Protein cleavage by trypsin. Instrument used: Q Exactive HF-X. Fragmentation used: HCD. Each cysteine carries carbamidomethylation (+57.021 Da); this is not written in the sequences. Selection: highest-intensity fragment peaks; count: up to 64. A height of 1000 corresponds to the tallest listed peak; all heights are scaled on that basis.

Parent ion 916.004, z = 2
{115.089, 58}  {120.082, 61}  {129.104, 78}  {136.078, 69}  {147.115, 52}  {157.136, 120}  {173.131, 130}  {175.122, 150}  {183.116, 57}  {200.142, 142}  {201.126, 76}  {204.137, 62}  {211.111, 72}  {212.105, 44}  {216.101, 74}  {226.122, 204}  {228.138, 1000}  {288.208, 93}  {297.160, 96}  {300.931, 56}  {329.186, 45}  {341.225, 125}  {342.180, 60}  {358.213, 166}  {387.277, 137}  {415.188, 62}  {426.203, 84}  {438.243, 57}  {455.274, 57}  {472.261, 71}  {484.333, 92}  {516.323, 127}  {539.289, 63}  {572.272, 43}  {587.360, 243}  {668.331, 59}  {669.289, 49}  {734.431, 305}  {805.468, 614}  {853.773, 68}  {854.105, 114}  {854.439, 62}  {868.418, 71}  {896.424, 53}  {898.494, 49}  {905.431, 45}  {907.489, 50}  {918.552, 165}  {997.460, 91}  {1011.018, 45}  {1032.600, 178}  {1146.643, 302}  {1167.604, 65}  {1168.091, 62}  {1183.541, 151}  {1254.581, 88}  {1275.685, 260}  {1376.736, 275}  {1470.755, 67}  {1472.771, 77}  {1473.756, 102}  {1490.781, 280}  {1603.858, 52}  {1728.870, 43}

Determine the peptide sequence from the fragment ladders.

The uncharged mass of the precursor at m/z 916.004 (2+) is 1829.993 Da.

Take water plus a proton (19.018) as the start and read the y series from the C-terminus:
y1 175.122: +156.104 = R
y2 288.208: +113.086 = L/I
y3 387.277: +99.069 = V
y4 516.323: +129.046 = E
y5 587.360: +71.037 = A
y6 734.431: +147.071 = F
y7 805.468: +71.037 = A
y8 918.552: +113.084 = L/I
y9 1032.600: +114.048 = N
y10 1146.643: +114.043 = N
y11 1275.685: +129.042 = E
y12 1376.736: +101.051 = T
y13 1490.781: +114.045 = N
y14 1603.858: +113.077 = L/I
Final y -> MH+: 227.14 = a gap, perhaps A + R, or L/I + N, or Q + V

The b ladder begins at 1.007 (a proton) and is read from the N-terminus:
b2 228.138: +227.131 = a gap, perhaps A + R, or L/I + N, or Q + V
b3 341.225: +113.087 = L/I

Sequence with mass gaps: <gap 227.131>LNTENNLAFAEVLR. L = Leu or Ile.

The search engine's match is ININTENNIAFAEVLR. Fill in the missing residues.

227.131 Da is IN, whose residues add up to 227.127.
Its calculated mass is 1829.964 Da, and the precursor gives 1829.993.

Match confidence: 0.99
Peak identities:
ion	m/z
imm F	120.082
y1	175.122
a2	200.142
b2-NH3	211.111
int(NT)	216.101
b2	228.138
y2	288.208
int(INT)	329.186
b3	341.225
int(NIN)	342.180
y3	387.277
b4-NH3	438.243
y4	516.323
b5-NH3	539.289
y5	587.360
b6-NH3	668.331
y6	734.431
y7	805.468
b8-NH3	896.424
prec-NH3++	907.489
y8	918.552
y9	1032.600
y10	1146.643
y11	1275.685
y12	1376.736
y13-H2O	1472.771
y13-NH3	1473.756
y13	1490.781
y14	1603.858
Another precursor seems to contribute: ADIDYAWEEADTTFGK, charge 2, m/z 916.41; its peaks: y1 147.115, y2 204.137, b4 415.188, y8 868.418, y9 997.460, y10 1183.541, y11 1254.581